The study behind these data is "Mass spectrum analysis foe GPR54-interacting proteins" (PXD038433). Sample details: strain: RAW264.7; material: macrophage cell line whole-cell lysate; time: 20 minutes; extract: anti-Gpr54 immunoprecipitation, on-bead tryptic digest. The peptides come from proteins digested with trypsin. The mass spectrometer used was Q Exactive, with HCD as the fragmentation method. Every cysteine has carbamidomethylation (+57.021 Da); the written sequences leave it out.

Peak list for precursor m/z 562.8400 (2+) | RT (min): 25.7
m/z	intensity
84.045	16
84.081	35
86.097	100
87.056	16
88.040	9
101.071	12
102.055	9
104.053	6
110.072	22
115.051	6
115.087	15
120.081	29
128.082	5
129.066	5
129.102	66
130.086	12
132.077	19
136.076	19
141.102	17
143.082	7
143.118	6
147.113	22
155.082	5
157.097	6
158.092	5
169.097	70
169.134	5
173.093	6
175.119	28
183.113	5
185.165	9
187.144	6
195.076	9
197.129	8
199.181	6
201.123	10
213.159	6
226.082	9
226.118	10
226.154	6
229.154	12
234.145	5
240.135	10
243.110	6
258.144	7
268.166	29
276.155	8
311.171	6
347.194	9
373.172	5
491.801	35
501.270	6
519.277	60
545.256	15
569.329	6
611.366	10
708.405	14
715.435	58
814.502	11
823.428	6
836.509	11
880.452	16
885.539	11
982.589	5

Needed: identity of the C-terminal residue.
It is lysine (K).

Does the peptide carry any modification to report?
Yes, it has carbamylation on the N-terminus.

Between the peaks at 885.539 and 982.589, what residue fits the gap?
That is a gap of 97.050, so it matches proline (P) (residue mass 97.053).

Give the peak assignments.
84.045 imm. E-H2O, 84.081 imm. K-NH3, 86.097 imm. L/I, 102.055 imm. E, 115.087 a1, 129.102 y1-H2O, 130.086 y1-NH3, 143.082 b1, 147.113 y1, 240.135 b2, 268.166 internal PAV, 311.171 b3, 491.801 y9²⁺, 569.329 internal PETLK, 715.435 y6, 814.502 y7, 885.539 y8, 982.589 y9

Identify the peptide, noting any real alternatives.
- (carb)-VPAVPETLKK [strong]

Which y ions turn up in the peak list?
y1, y6, y7, y8 and y9.

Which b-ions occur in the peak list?
b1, b2 and b3.